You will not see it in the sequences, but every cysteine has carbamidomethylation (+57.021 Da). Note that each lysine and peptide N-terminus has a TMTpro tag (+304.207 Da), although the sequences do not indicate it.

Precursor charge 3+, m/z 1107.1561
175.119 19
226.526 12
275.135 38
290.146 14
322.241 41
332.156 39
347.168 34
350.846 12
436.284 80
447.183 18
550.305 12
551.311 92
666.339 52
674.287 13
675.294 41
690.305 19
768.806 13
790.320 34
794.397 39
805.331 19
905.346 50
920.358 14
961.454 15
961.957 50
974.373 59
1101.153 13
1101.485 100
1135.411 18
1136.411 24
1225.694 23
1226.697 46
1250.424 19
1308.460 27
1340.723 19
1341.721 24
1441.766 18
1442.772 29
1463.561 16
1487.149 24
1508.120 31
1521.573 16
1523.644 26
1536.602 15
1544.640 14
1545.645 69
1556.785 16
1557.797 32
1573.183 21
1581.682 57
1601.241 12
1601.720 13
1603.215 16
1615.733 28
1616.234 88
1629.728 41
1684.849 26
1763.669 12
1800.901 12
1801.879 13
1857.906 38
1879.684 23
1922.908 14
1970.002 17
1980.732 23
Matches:
* NDDQKDTDQDGRGDACDDDIDGDR - 0.99
Mods: only the fixed ones
Chemical formula: C116[13C]14H205N37[15N]4O58S
Bond coverage: 18 of 23
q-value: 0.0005
Protein's organism: Homo sapiens
Peak annotations: y1 = 175.119, y2 = 290.146, y3 = 347.168, y6 = 690.305, y7 = 805.331, y8 = 920.358, y14 = 1536.602, y14 2+ = 768.806, z6 = 674.287, z10 = 1135.411, z11 = 1250.424, z13 = 1463.561, z16 = 1763.669, b21 2+ = 1487.149, b23 2+ = 1573.183, c1 = 436.284, c2 = 551.311, c3 = 666.339, c4 = 794.397, c5 = 1226.697, c6 = 1341.721, c7 = 1442.772, c8 = 1557.797, c10 = 1800.901, c11 = 1857.906, c23 2+ = 1581.682, z2+H = 275.135, z3+H = 332.156, z4+H = 447.183, z6+H = 675.294, z7+H = 790.320, z8+H = 905.346, z10+H = 1136.411, z12+H = 1308.460, c2-H = 550.305, c5-H = 1225.694, c6-H = 1340.723, c7-H = 1441.766, c8-H = 1556.785, c9-H = 1684.849, p-H2O 3+ = 1101.153, p-NH3 3+ = 1101.485

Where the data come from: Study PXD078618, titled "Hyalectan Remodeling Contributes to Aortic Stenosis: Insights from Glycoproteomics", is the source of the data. Sample from Homo sapiens. Conditions of this sample: material: aortic valve leaflet; extract: guanidine HCl extract, glycopeptide enriched (HILIC-Z); multiplexed groups: control valve, noncalcified and calcified regions of diseased valve, pooled reference. The proteins underwent trypsin digestion. Run on Orbitrap Ascend, fragmented with EThcD.